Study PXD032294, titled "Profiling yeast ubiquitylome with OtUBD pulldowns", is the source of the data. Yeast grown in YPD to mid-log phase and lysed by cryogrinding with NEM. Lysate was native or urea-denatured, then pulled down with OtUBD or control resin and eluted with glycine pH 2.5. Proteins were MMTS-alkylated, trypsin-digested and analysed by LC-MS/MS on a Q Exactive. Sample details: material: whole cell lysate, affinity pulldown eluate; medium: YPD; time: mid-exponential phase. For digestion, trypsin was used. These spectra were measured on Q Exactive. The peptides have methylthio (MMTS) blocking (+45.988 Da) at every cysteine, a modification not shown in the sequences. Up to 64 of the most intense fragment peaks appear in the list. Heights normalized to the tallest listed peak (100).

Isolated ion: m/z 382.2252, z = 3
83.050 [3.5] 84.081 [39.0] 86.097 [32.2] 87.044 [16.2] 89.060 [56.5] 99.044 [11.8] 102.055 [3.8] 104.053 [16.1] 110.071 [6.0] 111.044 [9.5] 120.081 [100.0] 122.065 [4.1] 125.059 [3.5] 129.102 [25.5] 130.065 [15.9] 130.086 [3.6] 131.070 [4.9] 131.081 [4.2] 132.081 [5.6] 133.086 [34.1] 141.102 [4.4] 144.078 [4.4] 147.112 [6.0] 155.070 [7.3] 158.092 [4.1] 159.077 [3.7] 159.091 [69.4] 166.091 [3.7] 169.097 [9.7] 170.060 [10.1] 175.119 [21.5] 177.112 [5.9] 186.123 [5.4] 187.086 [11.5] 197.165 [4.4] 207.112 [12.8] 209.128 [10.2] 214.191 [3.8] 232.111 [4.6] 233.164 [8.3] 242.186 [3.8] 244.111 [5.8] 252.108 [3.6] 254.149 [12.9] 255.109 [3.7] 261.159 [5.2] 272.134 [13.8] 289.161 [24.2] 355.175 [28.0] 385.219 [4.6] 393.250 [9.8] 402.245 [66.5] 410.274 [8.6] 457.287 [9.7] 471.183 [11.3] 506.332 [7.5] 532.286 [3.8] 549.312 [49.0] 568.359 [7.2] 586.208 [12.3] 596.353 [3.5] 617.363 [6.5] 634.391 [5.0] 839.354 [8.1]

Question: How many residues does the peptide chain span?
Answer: 9 residues.

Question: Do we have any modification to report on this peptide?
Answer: None.

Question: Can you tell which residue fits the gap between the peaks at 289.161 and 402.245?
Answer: Subtraction gives 113.084, which matches the residue mass of leucine or isoleucine (L/I) (113.084).

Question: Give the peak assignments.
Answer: [(175.119, "y1+ +R"), (289.161, "y2+ +N"), (402.245, "y3+ +L"), (549.312, "y4+ +F"), (242.186, "b2+ +KI"), (410.274, "b4+ +PA"), (596.353, "b5+ +W"), (158.092, "y1-NH3+"), (272.134, "y2-NH3+"), (385.219, "y3-NH3+"), (532.286, "y4-NH3+"), (393.250, "b4-NH3+"), (214.191, "a2+"), (568.359, "a5+"), (141.102, "int. PA-CO"), (169.097, "int. PA"), (233.164, "int. FL-CO"), (261.159, "int. FL"), (355.175, "int. PAW"), (84.081, "Imm-K-NH3"), (86.097, "Imm-L/I"), (120.081, "Imm-F"), (159.091, "Imm-W")]

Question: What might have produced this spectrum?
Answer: KIPAWFLNR
Chance of being right: 0.99

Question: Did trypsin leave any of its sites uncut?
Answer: After K1; 1 in total.

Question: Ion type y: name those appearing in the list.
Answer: y1, y2, y3 and y4.